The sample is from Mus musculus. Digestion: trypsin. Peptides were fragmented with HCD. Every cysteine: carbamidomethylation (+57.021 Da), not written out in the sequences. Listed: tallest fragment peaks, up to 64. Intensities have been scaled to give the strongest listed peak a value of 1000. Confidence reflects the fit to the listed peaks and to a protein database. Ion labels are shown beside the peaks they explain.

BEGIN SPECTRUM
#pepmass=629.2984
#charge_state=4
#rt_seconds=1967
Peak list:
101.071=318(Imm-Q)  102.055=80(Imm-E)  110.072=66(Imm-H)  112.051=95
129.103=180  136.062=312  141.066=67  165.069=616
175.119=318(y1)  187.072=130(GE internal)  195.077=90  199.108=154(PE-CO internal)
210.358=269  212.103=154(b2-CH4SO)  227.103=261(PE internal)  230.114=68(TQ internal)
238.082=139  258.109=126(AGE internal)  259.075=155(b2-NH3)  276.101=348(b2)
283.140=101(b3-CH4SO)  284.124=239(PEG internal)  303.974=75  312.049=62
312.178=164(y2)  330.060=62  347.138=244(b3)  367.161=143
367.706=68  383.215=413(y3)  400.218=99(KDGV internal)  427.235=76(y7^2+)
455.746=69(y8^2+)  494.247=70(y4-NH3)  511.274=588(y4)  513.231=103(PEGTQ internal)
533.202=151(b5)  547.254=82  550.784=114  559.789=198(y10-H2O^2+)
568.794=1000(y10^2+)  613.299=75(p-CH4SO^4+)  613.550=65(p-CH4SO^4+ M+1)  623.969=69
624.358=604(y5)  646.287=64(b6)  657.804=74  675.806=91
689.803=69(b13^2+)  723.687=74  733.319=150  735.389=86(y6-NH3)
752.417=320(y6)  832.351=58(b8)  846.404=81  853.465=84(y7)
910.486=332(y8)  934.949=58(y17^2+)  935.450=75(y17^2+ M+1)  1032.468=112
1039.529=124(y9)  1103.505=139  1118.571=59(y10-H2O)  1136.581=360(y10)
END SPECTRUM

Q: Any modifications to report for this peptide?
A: Yes, modified as follows: oxidation on M1 and oxidation on M9.

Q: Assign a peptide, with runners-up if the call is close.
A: {"M[Oxidation]QAGEIGEM[Oxidation]KDGVPEGTQLQAHR": 0.99}

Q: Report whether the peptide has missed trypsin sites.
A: Yes, 1: after K10.

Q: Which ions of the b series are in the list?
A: b2, b3, b5, b6, b8 and b13.